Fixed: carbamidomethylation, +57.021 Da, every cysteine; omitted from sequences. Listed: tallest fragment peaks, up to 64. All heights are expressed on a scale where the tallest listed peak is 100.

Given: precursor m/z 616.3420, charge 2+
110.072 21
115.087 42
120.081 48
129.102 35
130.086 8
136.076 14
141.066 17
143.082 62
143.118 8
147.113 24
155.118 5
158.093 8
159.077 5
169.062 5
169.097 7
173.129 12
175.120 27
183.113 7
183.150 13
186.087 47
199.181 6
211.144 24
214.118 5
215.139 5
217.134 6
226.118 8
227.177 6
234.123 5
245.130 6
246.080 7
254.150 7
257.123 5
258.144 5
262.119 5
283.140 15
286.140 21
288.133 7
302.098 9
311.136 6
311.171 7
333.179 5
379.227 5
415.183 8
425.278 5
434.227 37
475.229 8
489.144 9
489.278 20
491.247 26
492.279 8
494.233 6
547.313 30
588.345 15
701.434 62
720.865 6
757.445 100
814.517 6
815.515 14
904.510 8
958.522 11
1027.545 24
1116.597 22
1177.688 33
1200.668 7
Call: AAANFPILTGEK 0.99
Modifications: none | Molecular formula: C56H90N14O17 | Mass error: +7.0 ppm | Bond coverage: 8 of 11 | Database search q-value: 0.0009 | From protein: Uncharacterized protein (TPE_2547, S6A962) | Residues: 699-710 | Observed mass: 1230.669 Da | Residues whose order the peaks leave open: P6-I7, G10-E11
Assignments: a2 115.087; immonium F 120.081; y1-H2O 129.102; y1-NH3 130.086; b2 143.082; y1 147.113; b3 214.118; int. AAN 257.123; y2-H2O 258.144; b4-NH3 311.136; y3 333.179; y7 2+ 379.227; int. PILT 425.278; y4 434.227; b5 475.229; y5 547.313; y7 757.445; y8 904.510
Probable second peptide in the scan: LGDEIIVNTVR (2+), giving y1 175.120; b3 286.140; b4 415.183; y4 489.278; y5 588.345; y6 701.434; y7 814.517

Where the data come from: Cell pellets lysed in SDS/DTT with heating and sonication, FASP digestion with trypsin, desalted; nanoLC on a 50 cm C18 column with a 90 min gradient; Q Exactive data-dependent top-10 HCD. Sample conditions: organism: Treponema pedis; material: cell pellet. Protein digestion was performed with trypsin. The data come from Q Exactive.